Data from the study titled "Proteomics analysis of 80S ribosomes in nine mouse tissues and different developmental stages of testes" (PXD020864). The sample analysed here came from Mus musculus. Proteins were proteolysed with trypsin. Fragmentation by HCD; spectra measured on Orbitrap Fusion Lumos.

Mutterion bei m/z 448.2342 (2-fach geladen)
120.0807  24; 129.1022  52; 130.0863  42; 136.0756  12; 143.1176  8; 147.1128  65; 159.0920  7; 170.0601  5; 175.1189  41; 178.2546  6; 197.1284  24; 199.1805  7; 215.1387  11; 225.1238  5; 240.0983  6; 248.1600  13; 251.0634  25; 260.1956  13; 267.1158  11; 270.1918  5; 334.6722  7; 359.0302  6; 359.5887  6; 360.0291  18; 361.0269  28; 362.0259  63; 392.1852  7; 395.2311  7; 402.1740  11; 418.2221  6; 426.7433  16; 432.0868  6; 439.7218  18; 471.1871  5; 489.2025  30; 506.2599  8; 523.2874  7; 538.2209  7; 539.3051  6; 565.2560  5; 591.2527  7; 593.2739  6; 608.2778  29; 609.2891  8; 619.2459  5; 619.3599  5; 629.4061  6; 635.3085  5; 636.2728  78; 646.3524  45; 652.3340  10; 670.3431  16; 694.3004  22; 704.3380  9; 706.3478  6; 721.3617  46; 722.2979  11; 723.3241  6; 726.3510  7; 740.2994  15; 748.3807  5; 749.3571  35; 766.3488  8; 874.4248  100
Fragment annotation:
imm. F	120.0807
y1-H2O	129.1022
y1-NH3	130.0863
y1	147.1128
y2	260.1956
b3	402.1740
precursor-NH3^2	439.7218
b4	489.2025
a5	608.2778
b5-NH3	619.2459
b5	636.2728
a6	721.3617
b6	749.3571
Peptide call: [+43.0058]-SRDSFLK (toss-up, 60%)